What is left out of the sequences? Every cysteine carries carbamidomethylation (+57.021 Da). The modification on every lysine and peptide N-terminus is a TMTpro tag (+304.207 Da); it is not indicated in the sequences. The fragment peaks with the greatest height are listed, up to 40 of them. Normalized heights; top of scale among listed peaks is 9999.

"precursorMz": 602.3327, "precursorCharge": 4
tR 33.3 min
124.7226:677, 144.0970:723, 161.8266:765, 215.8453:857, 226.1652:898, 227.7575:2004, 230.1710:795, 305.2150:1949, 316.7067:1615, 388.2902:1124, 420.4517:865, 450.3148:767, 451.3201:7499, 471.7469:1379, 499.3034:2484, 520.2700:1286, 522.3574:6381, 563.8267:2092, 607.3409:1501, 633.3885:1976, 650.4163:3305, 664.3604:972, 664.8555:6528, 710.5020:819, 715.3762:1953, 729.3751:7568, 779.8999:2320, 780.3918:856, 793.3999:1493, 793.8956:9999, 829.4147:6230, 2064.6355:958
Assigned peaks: 451.3201 = y(1) +K, 226.1652 = y(1)²⁺, 522.3574 = y(2) +A, 650.4163 = y(3) +Q, 499.3034 = b(3)²⁺ +KME, 563.8267 = b(4)²⁺ +E, 607.3409 = b(5)²⁺ +S, 664.8555 = b(6)²⁺ +D, 729.3751 = b(7)²⁺ +E, 793.8956 = b(8)²⁺ +E, 829.4147 = b(9)²⁺ +A, 633.3885 = y(3)-NH3, 305.2150 = tag ion
Ranking:
#1 KMEESDEEAVQAK (prob. 99%)
Chemical formula: C84[13C]21H175N19[15N]6O35S
Theoretical neutral mass: 2405.2930 Da
Mass error: +3.6 ppm
Share of listed intensity explained: 72%
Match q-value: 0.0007
Protein: Lysine-specific demethylase 2A (KDM2A, Q9Y2K7)
Neutral mass: 2405.302 Da

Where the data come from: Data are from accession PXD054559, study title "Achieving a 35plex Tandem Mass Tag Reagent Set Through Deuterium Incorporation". The sample was obtained from Homo sapiens. Protease: trypsin. Fragmentation type: HCD.